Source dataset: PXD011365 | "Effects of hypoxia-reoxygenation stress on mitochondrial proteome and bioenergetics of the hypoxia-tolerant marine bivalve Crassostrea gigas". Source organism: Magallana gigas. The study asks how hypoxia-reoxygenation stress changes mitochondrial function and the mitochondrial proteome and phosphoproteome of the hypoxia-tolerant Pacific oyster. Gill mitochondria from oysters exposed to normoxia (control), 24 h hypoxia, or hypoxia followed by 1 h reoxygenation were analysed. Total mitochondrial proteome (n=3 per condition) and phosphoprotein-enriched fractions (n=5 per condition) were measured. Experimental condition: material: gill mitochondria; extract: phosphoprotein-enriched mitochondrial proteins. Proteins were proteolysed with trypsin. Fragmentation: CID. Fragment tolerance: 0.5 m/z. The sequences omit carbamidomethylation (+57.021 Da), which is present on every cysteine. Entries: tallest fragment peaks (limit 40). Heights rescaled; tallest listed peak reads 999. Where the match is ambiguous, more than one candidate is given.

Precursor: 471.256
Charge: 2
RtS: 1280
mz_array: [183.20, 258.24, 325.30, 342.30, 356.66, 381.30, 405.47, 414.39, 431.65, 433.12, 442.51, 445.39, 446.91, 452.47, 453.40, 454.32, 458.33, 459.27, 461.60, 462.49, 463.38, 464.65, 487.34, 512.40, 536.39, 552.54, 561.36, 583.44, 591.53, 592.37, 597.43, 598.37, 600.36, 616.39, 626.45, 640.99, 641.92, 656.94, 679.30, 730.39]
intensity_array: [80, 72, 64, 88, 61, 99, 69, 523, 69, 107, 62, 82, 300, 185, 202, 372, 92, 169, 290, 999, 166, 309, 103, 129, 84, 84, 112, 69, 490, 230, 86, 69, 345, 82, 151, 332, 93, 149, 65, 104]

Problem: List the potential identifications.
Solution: NPNEGALVK
Conf.: secure
Close rivals: nothing close

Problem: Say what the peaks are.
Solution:
- 342.30: y3-NH3
- 405.47: y8-H2O++
- 414.39: y8++
- 462.49: precursor-H2O++
- 487.34: y5
- 512.40: b5
- 583.44: b6
- 616.39: y6
- 679.30: b7-NH3
- 730.39: y7

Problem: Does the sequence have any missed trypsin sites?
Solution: No site was missed.

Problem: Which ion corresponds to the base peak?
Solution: Peak at m/z 462.49, assigned precursor-H2O++: the whole peptide after loss of water.

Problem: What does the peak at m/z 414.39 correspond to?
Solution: You are looking at y8++ at m/z 414.39, which corresponds to the last 8 residues (PNEGALVK), charge 2+.

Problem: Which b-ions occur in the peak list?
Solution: b5 and b6.